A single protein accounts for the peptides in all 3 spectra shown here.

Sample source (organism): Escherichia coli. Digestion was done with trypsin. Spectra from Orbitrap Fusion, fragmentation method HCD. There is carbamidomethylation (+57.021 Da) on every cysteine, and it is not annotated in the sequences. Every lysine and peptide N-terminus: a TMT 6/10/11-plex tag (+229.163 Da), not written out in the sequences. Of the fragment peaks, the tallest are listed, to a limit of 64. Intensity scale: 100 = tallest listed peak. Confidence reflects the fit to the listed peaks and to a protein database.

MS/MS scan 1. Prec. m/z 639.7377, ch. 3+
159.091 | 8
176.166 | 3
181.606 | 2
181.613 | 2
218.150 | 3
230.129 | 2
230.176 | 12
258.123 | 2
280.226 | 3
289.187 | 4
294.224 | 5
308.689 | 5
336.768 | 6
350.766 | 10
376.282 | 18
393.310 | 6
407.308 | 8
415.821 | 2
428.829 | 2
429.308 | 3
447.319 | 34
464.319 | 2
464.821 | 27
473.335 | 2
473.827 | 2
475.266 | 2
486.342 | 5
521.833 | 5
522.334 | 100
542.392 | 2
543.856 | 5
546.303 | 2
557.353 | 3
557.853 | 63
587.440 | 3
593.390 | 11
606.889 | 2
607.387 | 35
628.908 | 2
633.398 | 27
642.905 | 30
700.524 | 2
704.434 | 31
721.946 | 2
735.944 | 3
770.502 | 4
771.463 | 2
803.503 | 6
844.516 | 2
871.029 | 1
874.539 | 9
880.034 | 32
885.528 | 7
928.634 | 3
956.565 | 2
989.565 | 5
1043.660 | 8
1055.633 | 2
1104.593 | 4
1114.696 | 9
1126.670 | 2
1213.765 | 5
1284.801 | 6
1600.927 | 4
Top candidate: KLIDDAVAWAK
Match probability: 99%
Assignments: [(159.091, "W immonium"), (230.129, "internal-AW-28"), (258.123, "internal-AW"), (294.224, "b(1)^2+"), (308.689, "y(3)-17^2+"), (350.766, "b(2)^2+"), (376.282, "y(1)"), (407.308, "b(3)^2+"), (429.308, "y(2)-18"), (447.319, "y(2)"), (464.821, "b(4)^2+"), (522.334, "b(5)^2+"), (557.853, "b(6)^2+"), (587.440, "b(1)"), (607.387, "b(7)^2+"), (633.398, "y(3)"), (642.905, "b(8)^2+"), (700.524, "b(2)"), (704.434, "y(4)"), (735.944, "b(9)^2+"), (771.463, "b(10)^2+"), (803.503, "y(5)"), (874.539, "y(6)"), (928.634, "b(4)"), (989.565, "y(7)"), (1043.660, "b(5)"), (1104.593, "y(8)"), (1114.696, "b(6)"), (1213.765, "b(7)"), (1284.801, "b(8)")]

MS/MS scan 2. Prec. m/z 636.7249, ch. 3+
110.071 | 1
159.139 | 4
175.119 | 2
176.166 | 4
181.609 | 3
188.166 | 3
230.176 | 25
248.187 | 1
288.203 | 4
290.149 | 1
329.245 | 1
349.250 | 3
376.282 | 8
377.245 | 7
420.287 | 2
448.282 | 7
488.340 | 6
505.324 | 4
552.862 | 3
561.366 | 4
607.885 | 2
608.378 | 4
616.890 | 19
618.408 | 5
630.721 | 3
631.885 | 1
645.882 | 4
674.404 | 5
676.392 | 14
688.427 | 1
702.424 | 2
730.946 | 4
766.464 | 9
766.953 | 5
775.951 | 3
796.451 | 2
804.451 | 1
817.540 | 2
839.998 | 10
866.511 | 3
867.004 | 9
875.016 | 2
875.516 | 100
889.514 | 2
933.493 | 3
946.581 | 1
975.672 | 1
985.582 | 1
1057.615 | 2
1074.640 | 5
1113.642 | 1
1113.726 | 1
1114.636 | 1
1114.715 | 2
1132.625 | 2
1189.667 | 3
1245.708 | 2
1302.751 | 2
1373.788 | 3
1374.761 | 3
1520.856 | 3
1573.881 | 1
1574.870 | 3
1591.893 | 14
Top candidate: FAIDQEKLEK
Match probability: 99%
Assignments: [(349.250, "a(1)"), (376.282, "y(1)"), (377.245, "b(1)"), (420.287, "a(2)"), (448.282, "b(2)"), (488.340, "y(4)^2+"), (505.324, "y(2)"), (552.862, "y(5)^2+"), (561.366, "b(3)"), (607.885, "y(6)-18^2+"), (608.378, "y(6)-17^2+"), (616.890, "y(6)^2+"), (618.408, "y(3)"), (630.721, "parent-18^3+"), (645.882, "b(7)^2+"), (674.404, "y(7)^2+"), (676.392, "b(4)"), (702.424, "b(8)^2+"), (730.946, "y(8)^2+"), (766.464, "y(9)^2+"), (766.953, "b(9)^2+"), (804.451, "b(5)"), (933.493, "b(6)"), (975.672, "y(4)")]

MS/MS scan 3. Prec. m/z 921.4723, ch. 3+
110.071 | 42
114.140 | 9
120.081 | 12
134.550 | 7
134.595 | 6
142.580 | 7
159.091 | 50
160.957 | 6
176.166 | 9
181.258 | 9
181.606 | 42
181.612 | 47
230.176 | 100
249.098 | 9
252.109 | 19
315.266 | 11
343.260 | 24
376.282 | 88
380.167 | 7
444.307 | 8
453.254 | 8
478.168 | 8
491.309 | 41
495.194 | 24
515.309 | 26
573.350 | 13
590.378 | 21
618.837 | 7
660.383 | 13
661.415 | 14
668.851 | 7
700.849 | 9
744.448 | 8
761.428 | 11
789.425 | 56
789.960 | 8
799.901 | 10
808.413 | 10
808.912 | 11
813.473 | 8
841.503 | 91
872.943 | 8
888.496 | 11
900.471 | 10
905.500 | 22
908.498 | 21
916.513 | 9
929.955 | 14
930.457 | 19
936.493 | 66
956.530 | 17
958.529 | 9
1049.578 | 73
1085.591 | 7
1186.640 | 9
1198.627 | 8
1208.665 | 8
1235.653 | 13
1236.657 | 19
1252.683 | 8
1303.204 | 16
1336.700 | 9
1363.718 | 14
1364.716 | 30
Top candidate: ITESEFLWQHNQDPM[Oxidation]AVDK
Match probability: 99%
Assignments: [(110.071, "H immonium"), (120.081, "F immonium"), (159.091, "W immonium"), (315.266, "a(1)"), (343.260, "b(1)"), (376.282, "y(1)"), (444.307, "b(2)"), (453.254, "y(6)^2+"), (491.309, "y(2)"), (573.350, "b(3)"), (590.378, "y(3)"), (660.383, "b(4)"), (661.415, "y(4)"), (744.448, "y(5)-64"), (761.428, "a(5)"), (789.425, "b(5)"), (841.503, "y(6)-64"), (888.496, "y(6)-17"), (905.500, "y(6)"), (908.498, "a(6)"), (936.493, "b(6)"), (956.530, "y(7)-64"), (1049.578, "b(7)"), (1235.653, "b(8)"), (1236.657, "b(8) isotope"), (1363.718, "b(9)")]

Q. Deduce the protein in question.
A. Transaldolase B (talB, P0A871).

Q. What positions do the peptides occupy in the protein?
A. KLIDDAVAWAK (50-60), ITESEFLWQHNQDPMAVDK (276-294), FAIDQEKLEK (302-311).

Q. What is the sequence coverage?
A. 13% (40 of 317 residues).